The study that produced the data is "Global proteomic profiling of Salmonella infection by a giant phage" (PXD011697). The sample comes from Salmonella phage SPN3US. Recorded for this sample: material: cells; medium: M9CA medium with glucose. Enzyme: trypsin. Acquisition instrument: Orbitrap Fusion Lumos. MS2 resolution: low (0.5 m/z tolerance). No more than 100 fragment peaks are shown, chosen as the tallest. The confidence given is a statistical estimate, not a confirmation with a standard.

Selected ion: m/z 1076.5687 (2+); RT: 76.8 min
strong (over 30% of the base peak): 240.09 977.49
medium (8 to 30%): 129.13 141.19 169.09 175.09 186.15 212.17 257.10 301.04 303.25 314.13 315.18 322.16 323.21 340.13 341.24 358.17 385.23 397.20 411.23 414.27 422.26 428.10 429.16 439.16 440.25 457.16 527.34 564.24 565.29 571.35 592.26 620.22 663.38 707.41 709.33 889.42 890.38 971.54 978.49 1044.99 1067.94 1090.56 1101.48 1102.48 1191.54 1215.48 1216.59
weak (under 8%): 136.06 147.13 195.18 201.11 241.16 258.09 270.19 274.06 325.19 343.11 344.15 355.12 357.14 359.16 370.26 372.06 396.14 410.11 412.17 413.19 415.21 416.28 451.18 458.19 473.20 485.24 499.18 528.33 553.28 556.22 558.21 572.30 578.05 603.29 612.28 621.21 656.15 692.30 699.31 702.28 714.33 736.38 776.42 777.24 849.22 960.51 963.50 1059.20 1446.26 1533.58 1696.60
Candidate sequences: {"(cam)-AKTVYSTENPDLLVLEFR": 0.60, "AK(cam)TVYSTENPDLLVLEFR": 0.25}
The doubt is over which residue is modified.
Ions assigned (first sequence): 240.09 [b2-NH3]; 358.17 [b3]; 1101.48 [y9]; 322.16 [y2]; 439.16 [b4-H2O]; 175.09 [y1]; 457.16 [b4]; 257.10 [b2]; 564.24 [y4]; 889.42 [y7]; 340.13 [b3-H2O]; 1215.48 [y10]; 663.38 [y5]; 592.26 [a5]; 129.13 [b1]; 620.22 [b5]; 707.41 [b6]; 1216.59 [y10 13C]; 603.29 [b5-NH3]; 136.06 [immonium Y]; 458.19 [b4 13C]; 451.18 [y3]; 359.16 [b3 13C]; 776.42 [y6]; 714.33 [y12-H2O²⁺]